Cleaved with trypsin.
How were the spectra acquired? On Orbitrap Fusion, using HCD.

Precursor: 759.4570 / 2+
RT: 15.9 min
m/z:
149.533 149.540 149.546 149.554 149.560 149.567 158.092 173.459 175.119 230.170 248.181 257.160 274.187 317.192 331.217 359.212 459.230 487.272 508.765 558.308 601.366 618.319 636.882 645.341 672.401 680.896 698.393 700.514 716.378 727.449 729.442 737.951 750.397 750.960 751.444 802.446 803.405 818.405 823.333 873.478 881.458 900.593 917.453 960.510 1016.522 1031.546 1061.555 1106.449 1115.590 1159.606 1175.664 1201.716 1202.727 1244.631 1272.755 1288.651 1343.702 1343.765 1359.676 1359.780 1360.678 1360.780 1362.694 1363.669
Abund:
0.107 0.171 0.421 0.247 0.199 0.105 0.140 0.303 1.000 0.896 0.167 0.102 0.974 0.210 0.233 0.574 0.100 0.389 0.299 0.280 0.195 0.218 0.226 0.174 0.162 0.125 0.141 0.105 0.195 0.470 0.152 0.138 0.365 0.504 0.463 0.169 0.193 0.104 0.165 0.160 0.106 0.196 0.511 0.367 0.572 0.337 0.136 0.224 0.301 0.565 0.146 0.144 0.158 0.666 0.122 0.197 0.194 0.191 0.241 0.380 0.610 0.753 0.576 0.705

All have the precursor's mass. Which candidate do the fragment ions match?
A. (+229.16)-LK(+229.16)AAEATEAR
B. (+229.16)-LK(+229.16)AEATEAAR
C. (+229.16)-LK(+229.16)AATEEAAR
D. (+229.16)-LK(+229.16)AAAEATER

Answer: B

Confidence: 0.99
Peak annotations:
y1+ 175.12
tag ion 230.17
b8++ 636.88
y6+ 618.32
y3+ 317.19
b4+ 900.59
b7++ 601.37
b9++ 672.40
b7+ isotope 1202.73
y9+ 1175.66
b7+ 1201.72
y1-NH3+ 158.09
b8+ 1272.76
b2+ 700.51
y8+ 818.41